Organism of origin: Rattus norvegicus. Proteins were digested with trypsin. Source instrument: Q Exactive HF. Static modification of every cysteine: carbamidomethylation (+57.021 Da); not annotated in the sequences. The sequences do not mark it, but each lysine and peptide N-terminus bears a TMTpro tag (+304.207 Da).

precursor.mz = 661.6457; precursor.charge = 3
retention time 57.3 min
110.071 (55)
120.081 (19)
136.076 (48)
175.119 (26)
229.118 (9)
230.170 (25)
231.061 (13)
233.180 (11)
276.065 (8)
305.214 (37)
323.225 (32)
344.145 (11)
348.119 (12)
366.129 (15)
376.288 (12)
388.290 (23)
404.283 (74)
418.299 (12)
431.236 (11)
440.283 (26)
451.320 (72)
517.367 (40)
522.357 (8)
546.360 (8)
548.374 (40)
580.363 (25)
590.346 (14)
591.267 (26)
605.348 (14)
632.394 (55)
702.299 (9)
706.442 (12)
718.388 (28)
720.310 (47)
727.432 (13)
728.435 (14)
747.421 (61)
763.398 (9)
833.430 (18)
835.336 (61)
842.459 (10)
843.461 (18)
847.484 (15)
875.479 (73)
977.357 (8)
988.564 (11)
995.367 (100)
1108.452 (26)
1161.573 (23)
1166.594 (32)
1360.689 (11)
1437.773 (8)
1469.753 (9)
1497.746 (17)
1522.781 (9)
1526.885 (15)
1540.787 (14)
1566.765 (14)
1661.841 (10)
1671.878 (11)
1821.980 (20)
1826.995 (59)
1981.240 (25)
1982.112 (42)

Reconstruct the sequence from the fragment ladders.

Since the precursor at m/z 661.6457 has charge 3+, its neutral mass is 1981.915 Da.

y series, C-terminal end first, starting from the mass of water plus a proton (19.018):
y1 175.119: +156.101 = R
y? 431.236: +256.117 = tentatively Q + Q
y? 591.267: +160.031 = C(+57.02)
y? 720.310: +129.043 = E
y? 835.336: +115.026 = D
y? 995.367: +160.031 = C(+57.02)
y? 1108.452: +113.085 = L/I
Remainder from the last y ion to MH+: 874.47 = unidentified residues

Start at 1.007 (a proton) and follow the b series from the N-terminus:
b1 404.283: +403.276 = V with the terminal +304.21
b2 517.367: +113.084 = L/I
b3 632.394: +115.027 = D
b4 747.421: +115.027 = D
b5 875.479: +128.058 = Q
b6 988.564: +113.085 = L/I

Together the steps give VLDDQLCDEC[256.117 Da]R, with each open stretch written as its mass. L is written for L/I.

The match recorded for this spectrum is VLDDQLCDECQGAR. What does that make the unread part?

256.117: QGA, 256.117 by calculation
Whole peptide: calculated 1981.916 Da, measured 1981.915.

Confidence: 99%
What each peak is: y_8 995.37; b_1 404.28; b_5 875.48; b_4 747.42; y_7 835.34; b_3 632.39; y_6 720.31; b_2 517.37; intact tag 305.21; y_1 175.12; y_9 1108.45; y_5 591.27; a_5 847.48; a_1 376.29; y_4 431.24; b_6 988.56; int(LDD) 344.15; y_6-H2O 702.30; y_8-H2O 977.36